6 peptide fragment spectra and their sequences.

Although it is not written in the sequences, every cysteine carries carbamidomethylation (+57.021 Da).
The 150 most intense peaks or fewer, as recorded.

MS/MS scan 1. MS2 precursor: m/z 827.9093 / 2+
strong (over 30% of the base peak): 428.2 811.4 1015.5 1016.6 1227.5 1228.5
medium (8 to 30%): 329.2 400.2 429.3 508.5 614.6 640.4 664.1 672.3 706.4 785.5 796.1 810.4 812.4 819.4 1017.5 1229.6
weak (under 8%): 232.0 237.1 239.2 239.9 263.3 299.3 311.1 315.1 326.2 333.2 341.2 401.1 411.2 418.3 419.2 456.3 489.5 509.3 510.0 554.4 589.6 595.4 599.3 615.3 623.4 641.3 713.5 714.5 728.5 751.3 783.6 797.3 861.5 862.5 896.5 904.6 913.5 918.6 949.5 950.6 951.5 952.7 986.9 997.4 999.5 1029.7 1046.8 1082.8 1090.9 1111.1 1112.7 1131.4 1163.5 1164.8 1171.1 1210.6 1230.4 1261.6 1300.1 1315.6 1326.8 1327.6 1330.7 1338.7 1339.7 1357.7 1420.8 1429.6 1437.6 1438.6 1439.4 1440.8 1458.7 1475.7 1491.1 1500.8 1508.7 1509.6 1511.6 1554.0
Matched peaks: 706.4 y6, 1015.5 y9, 508.5 y9^2, 1227.5 y11, 614.6 y11^2, 664.1 y12^2, 329.2 b3, 428.2 b4, 640.4 b6, 949.5 b9, 997.4 y9-H2O, 311.1 b3-H2O, 411.2 b4-NH3, 623.4 b6-NH3, 400.2 a4, 429.3 b4 M+1, 641.3 b6 M+1, 950.6 b9 M+1, 1016.6 y9 M+1, 1228.5 y11 M+1
Putative IDs:
1. LSQVPDPPDNM(ox)NLAK (very high, 99%)
Calculated monoisotopic mass: 1653.8032 Da
Mass error: +0.5 ppm
Taxon: Homo sapiens
Order not fixed by the main ion series: L1-Q3, P5-D6, P7-D9, N10-K15

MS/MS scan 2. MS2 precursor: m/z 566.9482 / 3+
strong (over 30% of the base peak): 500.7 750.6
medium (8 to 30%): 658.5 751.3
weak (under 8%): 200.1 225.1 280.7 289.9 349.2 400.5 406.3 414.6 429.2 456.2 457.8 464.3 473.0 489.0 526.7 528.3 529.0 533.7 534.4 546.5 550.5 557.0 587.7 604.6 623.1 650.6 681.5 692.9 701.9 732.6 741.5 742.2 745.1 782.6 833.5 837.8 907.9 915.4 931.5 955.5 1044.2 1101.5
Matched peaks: 400.5 y4, 349.2 y10^3, 587.7 y11^2, 623.1 y12^2, 658.5 y13^2, 701.9 y14^2, 750.6 y15^2, 500.7 y15^3, 489.0 b10^2, 650.6 b13^2, 741.5 y15-H2O^2
Putative IDs:
1. AKPSAAEHPSHGEGPAR (very high, 99%)
Calculated monoisotopic mass: 1697.8234 Da
Mass error: -0.4 ppm
Taxon: Homo sapiens
Order not fixed by the main ion series: A1-K2, H8-S10, H11-E13, G14-R17

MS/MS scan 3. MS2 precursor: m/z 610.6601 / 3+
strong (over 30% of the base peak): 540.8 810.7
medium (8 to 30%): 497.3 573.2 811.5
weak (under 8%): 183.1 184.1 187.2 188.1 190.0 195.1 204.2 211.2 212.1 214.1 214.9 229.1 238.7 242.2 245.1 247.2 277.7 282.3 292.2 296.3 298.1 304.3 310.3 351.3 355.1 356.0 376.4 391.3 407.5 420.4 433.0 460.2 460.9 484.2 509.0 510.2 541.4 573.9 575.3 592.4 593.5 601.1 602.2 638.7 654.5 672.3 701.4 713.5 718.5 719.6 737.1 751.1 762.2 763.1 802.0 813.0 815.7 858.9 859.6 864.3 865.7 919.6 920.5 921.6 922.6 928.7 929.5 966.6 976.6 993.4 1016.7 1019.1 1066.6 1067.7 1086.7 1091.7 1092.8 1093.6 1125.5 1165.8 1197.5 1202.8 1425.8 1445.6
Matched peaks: 601.1 y10^2, 762.2 y13^2, 810.7 y14^2, 540.8 y14^3, 573.2 y15^3, 211.2 b2
Putative IDs:
1. LPPPPQPHPSLDELHR (high, 90%)
Calculated monoisotopic mass: 1828.9584 Da
Mass error: +0.0 ppm
Taxon: Homo sapiens
Order not fixed by the main ion series: P4-Q6, P7-R16

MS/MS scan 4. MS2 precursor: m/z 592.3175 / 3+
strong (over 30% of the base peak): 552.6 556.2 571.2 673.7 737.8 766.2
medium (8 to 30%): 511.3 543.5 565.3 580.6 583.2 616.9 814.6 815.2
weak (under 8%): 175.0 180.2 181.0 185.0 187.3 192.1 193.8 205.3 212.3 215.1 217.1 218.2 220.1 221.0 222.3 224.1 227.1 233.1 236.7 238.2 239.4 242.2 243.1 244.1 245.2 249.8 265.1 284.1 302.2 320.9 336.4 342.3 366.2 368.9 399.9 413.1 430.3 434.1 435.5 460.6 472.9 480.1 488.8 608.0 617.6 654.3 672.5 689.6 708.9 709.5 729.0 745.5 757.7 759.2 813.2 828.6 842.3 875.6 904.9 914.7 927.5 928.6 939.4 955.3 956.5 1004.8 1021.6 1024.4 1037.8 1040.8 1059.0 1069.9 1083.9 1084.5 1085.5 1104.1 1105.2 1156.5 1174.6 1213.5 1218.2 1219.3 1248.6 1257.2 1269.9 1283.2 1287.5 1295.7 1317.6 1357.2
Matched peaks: 175.0 y1, 552.6 y10^2, 368.9 y10^3, 616.9 y11^2, 673.7 y12^2, 708.9 y13^2, 737.8 y14^2, 766.2 y15^2, 511.3 y15^3, 814.6 y16^2, 430.3 b5, 672.5 b7, 608.0 y11-H2O^2, 284.1 b3-H2O, 654.3 b7-H2O, 565.3 b12-H2O^2, 543.5 y16^3 or y10-H2O^2
Putative IDs:
1. M(ox)PGGALEPHAGLRPLSR (very high, 99%)
Calculated monoisotopic mass: 1773.9308 Da
Mass error: -0.1 ppm
Taxon: Homo sapiens
Order not fixed by the main ion series: P8-S16

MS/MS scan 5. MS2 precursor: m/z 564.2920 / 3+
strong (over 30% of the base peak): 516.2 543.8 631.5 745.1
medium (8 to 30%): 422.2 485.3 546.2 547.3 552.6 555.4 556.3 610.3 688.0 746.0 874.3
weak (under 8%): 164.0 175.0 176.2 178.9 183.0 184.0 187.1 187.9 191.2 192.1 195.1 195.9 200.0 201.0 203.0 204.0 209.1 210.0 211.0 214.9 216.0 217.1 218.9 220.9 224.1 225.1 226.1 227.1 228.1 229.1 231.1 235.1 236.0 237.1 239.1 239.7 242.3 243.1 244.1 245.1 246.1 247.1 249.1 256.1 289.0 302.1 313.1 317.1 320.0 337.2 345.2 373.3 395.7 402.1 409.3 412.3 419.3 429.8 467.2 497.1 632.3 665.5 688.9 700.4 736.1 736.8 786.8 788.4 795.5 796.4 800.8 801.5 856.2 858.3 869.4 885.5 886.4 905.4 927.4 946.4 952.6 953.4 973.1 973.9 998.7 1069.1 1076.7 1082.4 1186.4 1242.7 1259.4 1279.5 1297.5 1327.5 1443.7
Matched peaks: 631.5 y10^2, 688.0 y11^2, 795.5 y13^2, 203.0 b2, 429.8 b4, 874.3 b8, 402.1 a4, 745.1 b7 or y12^2
Putative IDs:
1. TTNLSVEEQKEKER (very high, 99%)
Calculated monoisotopic mass: 1689.8533 Da
Mass error: +0.5 ppm
Taxon: Homo sapiens
Order not fixed by the main ion series: S5-E8, Q9-R14

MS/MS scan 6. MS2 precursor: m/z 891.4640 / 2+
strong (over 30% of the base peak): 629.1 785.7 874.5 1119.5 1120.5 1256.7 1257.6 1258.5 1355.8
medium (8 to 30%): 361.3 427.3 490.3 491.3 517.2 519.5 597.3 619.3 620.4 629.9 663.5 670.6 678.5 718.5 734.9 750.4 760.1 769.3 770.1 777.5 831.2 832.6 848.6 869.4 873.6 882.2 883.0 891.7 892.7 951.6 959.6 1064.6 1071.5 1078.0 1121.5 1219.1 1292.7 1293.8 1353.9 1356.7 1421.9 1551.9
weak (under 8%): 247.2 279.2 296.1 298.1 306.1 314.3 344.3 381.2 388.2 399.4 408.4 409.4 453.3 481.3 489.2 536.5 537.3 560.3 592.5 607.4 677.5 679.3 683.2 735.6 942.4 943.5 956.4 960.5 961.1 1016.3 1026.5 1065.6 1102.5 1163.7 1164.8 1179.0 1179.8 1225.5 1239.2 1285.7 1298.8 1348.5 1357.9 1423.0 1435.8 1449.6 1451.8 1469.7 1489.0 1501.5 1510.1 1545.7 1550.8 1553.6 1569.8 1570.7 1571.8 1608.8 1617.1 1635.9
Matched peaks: 361.3 y3, 490.3 y4, 619.3 y5, 718.5 y6, 959.6 y8, 1119.5 y9, 560.3 y9^2, 1256.7 y10, 629.1 y10^2, 1355.8 y11, 678.5 y11^2, 734.9 y12^2, 1569.8 y13, 785.7 y13^2, 314.3 b3, 427.3 b4, 663.5 b6, 951.6 b8, 1064.6 b9, 1163.7 b10, 1292.7 b11, 1421.9 b12, 1550.8 b13, 344.3 y3-NH3, 942.4 y8-NH3, 1102.5 y9-NH3, 1451.8 y12-NH3, 1551.9 y13-H2O, 399.4 a4, 620.4 y5 M+1, 960.5 y8 M+1, 1065.6 b9 M+1, 1120.5 y9 M+1, 1164.8 b10 M+1, 1257.6 y10 M+1, 1293.8 b11 M+1, 1356.7 y11 M+1, 1423.0 b12 M+1
Putative IDs:
1. LVTLVHCQLVEEEGR (very high, 99%)
Calculated monoisotopic mass: 1780.9142 Da
Mass error: -0.4 ppm
Taxon: Homo sapiens
Order not fixed by the main ion series: L1-V2, G14-R15

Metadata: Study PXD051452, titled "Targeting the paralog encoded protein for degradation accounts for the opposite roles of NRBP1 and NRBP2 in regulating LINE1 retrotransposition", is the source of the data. This sample is of Homo sapiens origin. The study asks how the paralogous pseudokinases NRBP1 and NRBP2 regulate LINE1 retrotransposition. Endogenous NRBP1/2 was immunoprecipitated from MCF-7 cells with an antibody recognising both proteins and compared with a normal rabbit IgG control, in three replicates, to define the interactome. Protease used: trypsin. Fragment m/z values are accurate only to about 0.5.